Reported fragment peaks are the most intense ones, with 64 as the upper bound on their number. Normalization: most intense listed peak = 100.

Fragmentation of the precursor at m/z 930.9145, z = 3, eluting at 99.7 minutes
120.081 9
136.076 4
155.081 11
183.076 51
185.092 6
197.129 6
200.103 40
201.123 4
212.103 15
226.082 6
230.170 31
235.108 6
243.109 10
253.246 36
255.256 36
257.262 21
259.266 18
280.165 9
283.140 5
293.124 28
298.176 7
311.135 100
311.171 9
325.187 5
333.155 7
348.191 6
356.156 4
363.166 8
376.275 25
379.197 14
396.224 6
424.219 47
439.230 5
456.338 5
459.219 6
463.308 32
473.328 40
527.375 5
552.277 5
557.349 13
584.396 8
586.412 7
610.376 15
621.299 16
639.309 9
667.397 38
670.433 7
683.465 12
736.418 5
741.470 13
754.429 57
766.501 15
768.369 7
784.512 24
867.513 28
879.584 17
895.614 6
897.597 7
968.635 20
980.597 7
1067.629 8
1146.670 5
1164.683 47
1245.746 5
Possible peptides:
1) (tmt)-LLAGVTIAYGGVLPNINPVLLPK(tmt) - very high
Molecular formula: C127[13C]8H226N28[15N]2O32 | Precursor mass error: +1.0 ppm | Share of listed intensity explained: 21% | Bonds covered: 12 of 22 | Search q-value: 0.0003 | Measured neutral mass: 2789.722 Da | Order taken from the database: L1-L2, Y9-G11, V12-N17, P18-L20
Matched peaks: 376.28 y1; 473.33 y2; 586.41 y3; 895.61 y6; 456.34 b2; 527.38 b3; 584.40 b4; 683.47 b5; 784.51 b6; 897.60 b7; 968.64 b8; 1245.75 b11; 766.50 b6-H2O; 879.58 b7-H2O; 136.08 imm. Y; 230.17 intact tag

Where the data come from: This sample is of Lathyrus oleraceus subsp. oleraceus origin. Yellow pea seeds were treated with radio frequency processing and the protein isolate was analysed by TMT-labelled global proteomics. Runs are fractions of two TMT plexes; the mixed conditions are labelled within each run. Conditions of this sample: material: seed protein isolate. Digestion of the proteins employed trypsin. The mass spectrometer was Q Exactive.